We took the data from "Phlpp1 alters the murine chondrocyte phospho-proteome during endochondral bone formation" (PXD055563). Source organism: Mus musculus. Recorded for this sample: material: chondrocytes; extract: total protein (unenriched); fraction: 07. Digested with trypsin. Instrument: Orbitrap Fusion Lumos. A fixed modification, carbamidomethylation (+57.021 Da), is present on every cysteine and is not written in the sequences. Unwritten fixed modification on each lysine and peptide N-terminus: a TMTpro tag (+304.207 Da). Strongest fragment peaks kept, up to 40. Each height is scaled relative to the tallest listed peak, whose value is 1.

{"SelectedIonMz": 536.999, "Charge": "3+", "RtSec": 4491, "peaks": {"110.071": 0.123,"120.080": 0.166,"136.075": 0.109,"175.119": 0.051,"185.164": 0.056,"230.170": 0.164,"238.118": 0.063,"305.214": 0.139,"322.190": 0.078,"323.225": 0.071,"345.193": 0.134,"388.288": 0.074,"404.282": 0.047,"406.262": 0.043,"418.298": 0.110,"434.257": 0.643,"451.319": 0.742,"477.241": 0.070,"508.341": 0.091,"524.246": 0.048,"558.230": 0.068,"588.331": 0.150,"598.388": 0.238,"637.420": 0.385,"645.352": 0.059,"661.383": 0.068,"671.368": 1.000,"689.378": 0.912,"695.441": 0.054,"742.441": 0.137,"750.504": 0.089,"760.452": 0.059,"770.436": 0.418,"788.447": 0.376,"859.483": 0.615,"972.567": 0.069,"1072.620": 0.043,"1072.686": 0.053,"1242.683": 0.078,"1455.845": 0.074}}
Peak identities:
cleaved tag: 305.214
a1: 406.262
b1: 434.257
y1: 451.319
b3: 588.331
y3: 637.420
a4: 661.383
b4-H2O: 671.368
b4: 689.378
y4: 750.504
a5: 760.452
b5-H2O: 770.436
b5: 788.447
b6: 859.483
b7: 972.567
Candidate peptides:
- EPGTVALVSK (0.99)
Chemical formula: C60[13C]14H127N13[15N]4O21
Explained intensity: 72%
Source protein: GrpE protein homolog 1, mitochondrial (Grpel1, Q99LP6)
Residues: 187-196
Protein's organism: Mus musculus
Precursor neutral mass: 1607.975 Da
Stretches of unproven order: P2-G3, V8-S9